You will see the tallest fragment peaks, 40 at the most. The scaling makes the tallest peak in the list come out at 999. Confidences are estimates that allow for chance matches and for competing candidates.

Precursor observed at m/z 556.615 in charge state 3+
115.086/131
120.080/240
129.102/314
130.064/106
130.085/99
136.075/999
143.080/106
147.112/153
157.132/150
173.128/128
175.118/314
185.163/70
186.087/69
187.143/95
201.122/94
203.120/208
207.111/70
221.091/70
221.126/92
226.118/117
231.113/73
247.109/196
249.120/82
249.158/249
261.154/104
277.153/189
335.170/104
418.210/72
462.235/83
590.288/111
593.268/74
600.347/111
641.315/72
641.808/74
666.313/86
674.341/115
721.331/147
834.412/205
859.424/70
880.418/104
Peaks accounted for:
- y1, 147.112
- y2, 261.154
- y6, 674.341
- y8, 859.424
- b2, 143.080
- b5, 462.235
- y1-H2O, 129.102
- y1-NH3, 130.085
- a2, 115.086
- parent 2+, 834.412
- imm(Y), 136.075
Possible sequences:
- AAGYVIYAGQGNLENK	0.90
Mods: none; Monoisotopic mass: 1666.8315 Da; Share of listed intensity explained: 40%; Cleavages seen: 6 of 15; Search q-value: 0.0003; From protein: 2-aminoethylphosphonate--pyruvate transaminase (phnW, A0A0K2G858); Protein's organism: Nitrospira moscoviensis; Precursor neutral mass: 1666.823 Da; Stretches of unproven order: G3-V5, I6-A8, G9-Q10, G11-E14

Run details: Sample: Nitrospira moscoviensis. The sample: run type: fraction series; strain: M-1; genome: NZ_CP011801.1; material: cells; medium: NOB mineral salts medium with nitrite; setting: membrane bioreactor, steady state; extract: soluble protein fraction, high pH reversed-phase fractionated; fraction: high pH fraction 4. Digestion of the proteins employed trypsin. The mass spectrometer used for acquisition was Q Exactive.